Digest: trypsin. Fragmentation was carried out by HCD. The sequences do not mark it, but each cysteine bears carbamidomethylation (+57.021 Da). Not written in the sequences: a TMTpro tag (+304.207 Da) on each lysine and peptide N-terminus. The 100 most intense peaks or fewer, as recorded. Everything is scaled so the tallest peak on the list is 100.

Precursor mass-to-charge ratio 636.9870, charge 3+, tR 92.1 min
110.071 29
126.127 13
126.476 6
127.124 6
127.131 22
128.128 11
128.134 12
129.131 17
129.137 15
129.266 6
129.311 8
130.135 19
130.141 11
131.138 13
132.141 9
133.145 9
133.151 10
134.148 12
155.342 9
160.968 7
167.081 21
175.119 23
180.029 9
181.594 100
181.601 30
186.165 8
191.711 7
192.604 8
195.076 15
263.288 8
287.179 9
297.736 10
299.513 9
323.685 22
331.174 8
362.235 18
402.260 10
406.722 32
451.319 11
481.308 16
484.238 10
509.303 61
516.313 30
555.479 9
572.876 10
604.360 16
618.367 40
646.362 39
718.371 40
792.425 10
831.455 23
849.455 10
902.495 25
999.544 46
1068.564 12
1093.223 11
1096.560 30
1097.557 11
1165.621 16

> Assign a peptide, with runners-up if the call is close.
- GFHPS[+79.9663]PALSDLIDR	0.99

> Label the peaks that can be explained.
mz,ion
110.071,immonium H
126.127,reporter
127.124,reporter
127.131,reporter
128.128,reporter
128.134,reporter
129.131,reporter
129.137,reporter
130.135,reporter
130.141,reporter
131.138,reporter
132.141,reporter
133.145,reporter
133.151,reporter
134.148,reporter
175.119,y1
323.685,b3^2
362.235,b1
406.722,b5-H3PO4^2
481.308,a2
484.238,PALSD internal
509.303,b2
516.313,y4
618.367,a3
646.362,b3
718.371,y6
831.455,y7
902.495,y8
999.544,y9
1068.564,y10-H3PO4
1165.621,y11-H3PO4

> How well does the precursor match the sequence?
Calculation gives m/z 636.9895, hence an error of -3.9 ppm.